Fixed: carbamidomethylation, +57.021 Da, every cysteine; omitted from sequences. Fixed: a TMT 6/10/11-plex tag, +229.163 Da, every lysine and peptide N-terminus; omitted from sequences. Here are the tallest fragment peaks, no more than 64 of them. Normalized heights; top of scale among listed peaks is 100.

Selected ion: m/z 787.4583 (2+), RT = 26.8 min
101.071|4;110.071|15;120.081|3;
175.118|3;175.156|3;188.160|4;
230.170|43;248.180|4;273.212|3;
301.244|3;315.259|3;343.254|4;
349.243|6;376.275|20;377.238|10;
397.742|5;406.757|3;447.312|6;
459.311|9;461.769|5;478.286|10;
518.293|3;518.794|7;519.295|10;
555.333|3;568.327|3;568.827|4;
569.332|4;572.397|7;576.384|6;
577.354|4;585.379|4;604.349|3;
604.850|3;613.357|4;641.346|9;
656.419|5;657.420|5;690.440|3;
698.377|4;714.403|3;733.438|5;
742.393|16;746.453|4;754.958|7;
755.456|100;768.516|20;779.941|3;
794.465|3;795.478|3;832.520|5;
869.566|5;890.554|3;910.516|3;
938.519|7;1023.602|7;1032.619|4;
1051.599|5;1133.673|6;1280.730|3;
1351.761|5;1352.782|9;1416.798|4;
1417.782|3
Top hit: FTYTPVIM[+15.9949]K
Confidence: firm, 99%
Alternative assignments: -
Modifications: oxidation on M8
Molecular formula: C69[13C]8H122N12[15N]2O18S
Monoisotopic mass: 1572.8991 Da
Error: +1.9 ppm
Matched intensity: 61%
Cleavages seen: 7 of 8
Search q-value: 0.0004
Ion assignments:
376.275  y1 +K
832.520  y5
377.238  b1 +F
478.286  b2 +T
641.346  b3 +Y
742.393  b4 +T
938.519  b6 +PV
1051.599  b7 +I
459.311  y2-CH4SO
572.397  y3-CH4SO
768.516  y5-CH4SO
869.566  y6-CH4SO
1133.673  y8-CH4SO
349.243  a1
613.357  a3
714.403  a4
910.516  a6
1023.602  a7
755.456  p-CH4SO++
120.081  F immonium
230.170  intact tag

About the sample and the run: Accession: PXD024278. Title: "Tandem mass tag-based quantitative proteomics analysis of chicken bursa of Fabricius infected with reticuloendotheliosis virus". Organism(s): Gallus gallus. Sample details: strain: specific-pathogen-free chicken; material: bursa of Fabricius; fraction: 5. The digestion used trypsin. The fragmentation method was HCD, and the measurements were made on Q Exactive Plus.